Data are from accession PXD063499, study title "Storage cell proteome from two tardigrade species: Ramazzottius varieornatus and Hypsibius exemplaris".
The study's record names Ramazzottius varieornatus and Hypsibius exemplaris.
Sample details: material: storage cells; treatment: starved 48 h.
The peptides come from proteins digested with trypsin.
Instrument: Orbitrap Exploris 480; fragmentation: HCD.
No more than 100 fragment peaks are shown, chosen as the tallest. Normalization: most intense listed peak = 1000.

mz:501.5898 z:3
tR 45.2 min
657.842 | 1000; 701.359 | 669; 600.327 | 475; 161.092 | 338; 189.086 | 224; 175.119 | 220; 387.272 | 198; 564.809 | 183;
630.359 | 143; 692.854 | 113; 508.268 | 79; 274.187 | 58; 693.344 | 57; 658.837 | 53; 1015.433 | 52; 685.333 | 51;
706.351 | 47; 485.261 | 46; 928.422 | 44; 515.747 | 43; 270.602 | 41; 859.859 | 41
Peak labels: y1 +R 175.119, y2 +V 274.187, y3 +L 387.272, y5 +QD 630.359, y8^2 +RND 508.268, y9^2 +L 564.809, y10^2 +A 600.327, y11^2 +D 657.842, y12^2 +S 701.359, b2 +TS 189.086, a2 161.092
ID: TSDALRNDQDLVR
Reliability: 99%
Molecular formula: C60H103N21O24; Intensity explained: 86%; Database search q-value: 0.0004; Protein: Protein NipSnap (BV898_11353, A0A1W0WGW8); Position in protein: 162-174; Neutral mass: 1501.748 Da